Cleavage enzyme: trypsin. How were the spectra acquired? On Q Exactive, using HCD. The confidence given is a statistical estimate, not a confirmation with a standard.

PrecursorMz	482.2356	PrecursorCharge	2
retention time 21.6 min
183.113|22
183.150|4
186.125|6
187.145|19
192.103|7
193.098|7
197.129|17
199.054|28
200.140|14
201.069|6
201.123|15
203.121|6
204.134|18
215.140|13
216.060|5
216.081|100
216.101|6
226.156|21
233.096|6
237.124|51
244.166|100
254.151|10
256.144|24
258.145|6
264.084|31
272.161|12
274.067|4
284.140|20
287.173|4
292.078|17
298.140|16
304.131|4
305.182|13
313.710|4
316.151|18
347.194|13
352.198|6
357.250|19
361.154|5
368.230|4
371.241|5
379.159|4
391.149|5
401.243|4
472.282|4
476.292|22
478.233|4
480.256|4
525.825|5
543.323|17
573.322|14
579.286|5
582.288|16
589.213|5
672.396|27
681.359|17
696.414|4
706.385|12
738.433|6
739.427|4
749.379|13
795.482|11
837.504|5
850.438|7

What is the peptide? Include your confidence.
  C(cam)MVTDLPK: 99%

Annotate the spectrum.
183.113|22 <?>
183.150|4 <?>
186.125|6 <?>
187.145|19 <?>
192.103|7 <?>
193.098|7 <?>
197.129|17 <?>
199.054|28 <?>
200.140|14 <?>
201.069|6 <?>
201.123|15 <?>
203.121|6 <?>
204.134|18 <?>
215.140|13 <?>
216.060|5 <?>
216.081|100 <?>
216.101|6 <?>
226.156|21 <y2-18>
233.096|6 <?>
237.124|51 <?>
244.166|100 <y2>
254.151|10 <?>
256.144|24 <?>
258.145|6 <?>
264.084|31 <a2>
272.161|12 <?>
274.067|4 <b2-18>
284.140|20 <?>
287.173|4 <?>
292.078|17 <b2>
298.140|16 <int(VTD-18)>
304.131|4 <?>
305.182|13 <?>
313.710|4 <?>
316.151|18 <int(VTD)>
347.194|13 <?>
352.198|6 <?>
357.250|19 <y3>
361.154|5 <?>
368.230|4 <?>
371.241|5 <?>
379.159|4 <?>
391.149|5 <b3>
401.243|4 <?>
472.282|4 <y4>
476.292|22 <?>
478.233|4 <?>
480.256|4 <?>
525.825|5 <?>
543.323|17 <?>
573.322|14 <y5>
579.286|5 <?>
582.288|16 <?>
589.213|5 <b5-18>
672.396|27 <y6>
681.359|17 <?>
696.414|4 <?>
706.385|12 <?>
738.433|6 <?>
739.427|4 <?>
749.379|13 <?>
795.482|11 <?>
837.504|5 <?>
850.438|7 <?>

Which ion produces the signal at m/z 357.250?
Ion: y3. m/z: 357.250. Corresponds to the last 3 residues (LPK), charge 1+.

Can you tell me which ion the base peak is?
The ion at m/z 244.166 is y2, corresponding to the last 2 residues (PK), charge 1+.

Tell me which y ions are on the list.
y2, y3, y4, y5 and y6.

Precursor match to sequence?
The theoretical m/z is 482.2355, which gives an error of +0.1 ppm.